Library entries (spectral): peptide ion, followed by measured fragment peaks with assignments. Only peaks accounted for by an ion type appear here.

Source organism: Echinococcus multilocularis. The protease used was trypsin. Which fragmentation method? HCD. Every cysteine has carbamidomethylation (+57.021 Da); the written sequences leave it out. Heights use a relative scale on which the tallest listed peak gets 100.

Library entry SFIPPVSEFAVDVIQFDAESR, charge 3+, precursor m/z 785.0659
```text
(175.119, 23) y1+
(207.113, 100) a2+
(215.103, 11) int VD
(235.108, 92) b2+
(242.149, 12) int IQ
(245.125, 9) y2-NH3+
(262.151, 42) y2+
(294.181, 32) int PPV
(348.194, 12) b3+
(381.212, 12) int PPVS
(417.690, 12) y7-H2O++
(462.231, 64) y4+
(510.256, 24) int PPVSE
(577.258, 39) y5+
(657.326, 16) int PPVSEF
(724.326, 76) y6+
(834.372, 13) y7-H2O+
(835.360, 26) y7-NH3+
(852.385, 78) y7+
(965.466, 43) y8+
(1003.498, 34) y18++
(1064.534, 18) y9+
(1179.565, 25) y10+
(1278.631, 11) y11+
```
Posterior probability: 99%

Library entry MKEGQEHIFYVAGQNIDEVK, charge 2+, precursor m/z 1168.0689
```text
(186.087, 22) int GQ
(245.077, 35) int DE
(246.182, 58) y2+
(357.213, 62) y3-H2O+
(371.169, 32) b3-H2O+
(375.224, 56) y3+
(490.250, 82) y4+
(703.311, 24) b6+
(717.372, 33) y6+
(812.370, 42) a7+
(840.371, 77) b7+
(902.458, 52) y8+
(925.458, 42) a8+
(953.453, 100) b8+
(973.493, 68) y9+
(1072.556, 38) y10+
(1100.526, 47) b9+
(1159.562, 22) precursor-NH3++
(1235.625, 46) y11+
(1263.573, 44) b10+
(1362.648, 46) b11+
(1382.692, 66) y12+
(1433.695, 39) b12+
(1632.844, 20) y14+
```
Posterior probability: 99%

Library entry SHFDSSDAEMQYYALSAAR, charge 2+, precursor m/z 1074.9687
```text
(158.092, 2) y1-NH3+
(175.119, 9) y1+
(197.103, 13) a2+
(207.088, 6) b2-H2O+
(225.098, 100) b2+
(257.139, 3) int HF-CO
(285.134, 4) int HF
(317.192, 3) y3+
(354.156, 6) b3-H2O+
(372.167, 24) b3+
(400.163, 3) int HFD
(404.225, 9) y4+
(487.193, 13) b4+
(517.310, 6) y5+
(556.211, 2) b5-H2O+
(574.224, 3) b5+
(588.346, 9) y6+
(751.409, 8) y7+
(776.286, 5) b7+
(847.319, 4) b8+
(914.474, 11) y8+
(976.360, 6) b9+
(1042.532, 9) y9+
(1173.574, 11) y10+
(1235.452, 2) b11+
(1302.612, 8) y11+
(1373.648, 12) y12+
(1488.675, 5) y13+
(1575.703, 7) y14+
(1662.743, 8) y15+
(1777.763, 9) y16+
(1924.838, 9) y17+
```
Posterior probability: 99%

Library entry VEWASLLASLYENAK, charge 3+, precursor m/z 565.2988
```text
(129.102, 21) y1-H2O+
(136.076, 52) Y immonium
(147.113, 14) y1+
(159.092, 51) W immonium
(201.123, 58) a2+
(218.150, 15) y2+
(229.118, 27) b2+
(230.129, 11) int WA-CO
(254.150, 23) int ASL-H2O
(258.124, 13) int WA
(272.159, 10) int ASL
(293.113, 18) int YE
(315.166, 16) y3-NH3+
(327.145, 12) int WAS-H2O
(332.192, 36) y3+
(345.156, 12) int WAS
(407.156, 15) int YEN
(415.198, 9) b3+
(443.226, 16) y4-H2O+
(461.235, 32) y4+
(478.190, 8) int YENA
(486.235, 9) b4+
(555.253, 9) b5-H2O+
(624.299, 100) y5+
(668.340, 16) b6-H2O+
(686.349, 14) b6+
(737.383, 24) y6+
(824.416, 44) y7+
(877.447, 8) y8-H2O+
(895.452, 34) y8+
```
Posterior probability: 99%